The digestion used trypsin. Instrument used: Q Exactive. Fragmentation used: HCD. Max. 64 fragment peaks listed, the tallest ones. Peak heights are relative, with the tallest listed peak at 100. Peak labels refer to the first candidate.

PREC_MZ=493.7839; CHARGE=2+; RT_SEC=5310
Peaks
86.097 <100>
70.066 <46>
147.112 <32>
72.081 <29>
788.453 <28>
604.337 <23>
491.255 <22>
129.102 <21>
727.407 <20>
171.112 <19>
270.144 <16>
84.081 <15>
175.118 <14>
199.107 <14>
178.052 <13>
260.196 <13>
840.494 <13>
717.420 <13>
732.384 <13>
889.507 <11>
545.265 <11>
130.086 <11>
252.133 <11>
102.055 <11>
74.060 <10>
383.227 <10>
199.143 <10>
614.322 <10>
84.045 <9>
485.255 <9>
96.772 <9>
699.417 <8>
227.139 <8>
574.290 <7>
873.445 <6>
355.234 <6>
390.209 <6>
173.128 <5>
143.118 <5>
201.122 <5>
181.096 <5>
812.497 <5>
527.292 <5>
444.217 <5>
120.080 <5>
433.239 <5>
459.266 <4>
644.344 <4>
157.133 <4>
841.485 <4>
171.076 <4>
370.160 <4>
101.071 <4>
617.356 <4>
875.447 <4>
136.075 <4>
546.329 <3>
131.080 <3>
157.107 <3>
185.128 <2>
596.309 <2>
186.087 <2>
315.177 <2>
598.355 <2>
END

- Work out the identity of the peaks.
  70.066 [immonium P] | 74.060 [immonium T] | 86.097 [immonium L/I] | 157.107 [y1-H2O] | 157.133 [internal AL-CO] | 171.112 [a2] | 175.118 [y1] | 181.096 [b2-H2O] | 185.128 [internal AL] | 199.107 [b2] | 252.133 [b3-H2O] | 270.144 [b3] | 315.177 [y3-H2O] | 355.234 [a4] | 383.227 [b4] | 390.209 [y4] | 491.255 [y5] | 604.337 [y6] | 699.417 [y7-H2O] | 717.420 [y7] | 788.453 [y8] | 889.507 [y9]

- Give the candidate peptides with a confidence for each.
  PTALITGASR
Match confidence: high, 99%
Also possible: nothing close